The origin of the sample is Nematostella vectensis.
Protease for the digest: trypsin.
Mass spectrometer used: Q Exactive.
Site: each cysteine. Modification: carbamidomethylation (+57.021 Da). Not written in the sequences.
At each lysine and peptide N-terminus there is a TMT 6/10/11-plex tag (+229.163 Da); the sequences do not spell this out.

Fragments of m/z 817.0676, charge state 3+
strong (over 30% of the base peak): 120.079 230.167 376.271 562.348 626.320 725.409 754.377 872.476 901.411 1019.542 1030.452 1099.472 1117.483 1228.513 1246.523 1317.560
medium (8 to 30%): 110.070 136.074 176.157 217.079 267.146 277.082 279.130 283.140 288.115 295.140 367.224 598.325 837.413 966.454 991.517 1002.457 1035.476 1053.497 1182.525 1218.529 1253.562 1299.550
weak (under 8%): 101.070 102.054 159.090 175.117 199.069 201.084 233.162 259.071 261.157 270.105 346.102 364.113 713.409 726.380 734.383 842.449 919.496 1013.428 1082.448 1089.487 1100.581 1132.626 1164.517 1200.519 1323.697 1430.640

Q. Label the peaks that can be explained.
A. y1 = 376.271; y2 = 562.348; y3 = 725.409; y4 = 872.476; y5 = 1019.542; y6 = 1132.626; b1 = 367.224; b3 = 626.320; b4 = 754.377; b5 = 901.411; b6 = 1030.452; b7 = 1117.483; b8 = 1246.523; b9 = 1317.560; b10 = 1430.640; b5-CH4SO = 837.413; b6-CH4SO = 966.454; b6-NH3 = 1013.428; b7-H2O = 1099.472; b8-CH4SO = 1182.525; b8-H2O = 1228.513; b9-CH4SO = 1253.562; b9-H2O = 1299.550; a3 = 598.325; a4 = 726.380; a6 = 1002.457; a7 = 1089.487; a8 = 1218.529; ES-H2O internal = 199.069; EA internal = 201.084; ES internal = 217.079; IF-CO internal = 233.162; M[Oxidation]E-H2O internal = 259.071; IF internal = 261.157; FF-CO internal = 267.146; SEA-H2O internal = 270.105; M[Oxidation]E internal = 277.082; SEA internal = 288.115; FF internal = 295.140; M[Oxidation]ES-H2O internal = 346.102; M[Oxidation]ES internal = 364.113; immonium Q = 101.070; immonium E = 102.054; immonium H = 110.070; immonium F = 120.079; immonium Y = 136.074; immonium W = 159.090; intact tag = 230.167

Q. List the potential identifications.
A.
1. HCVQM[Oxidation]ESEAIFFYWK (0.99)

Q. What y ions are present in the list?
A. y1, y2, y3, y4, y5 and y6.

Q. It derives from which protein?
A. C-type lectin domain-containing protein (NEMVEDRAFT_v1g66344, A7RGE2), residues 98 to 112.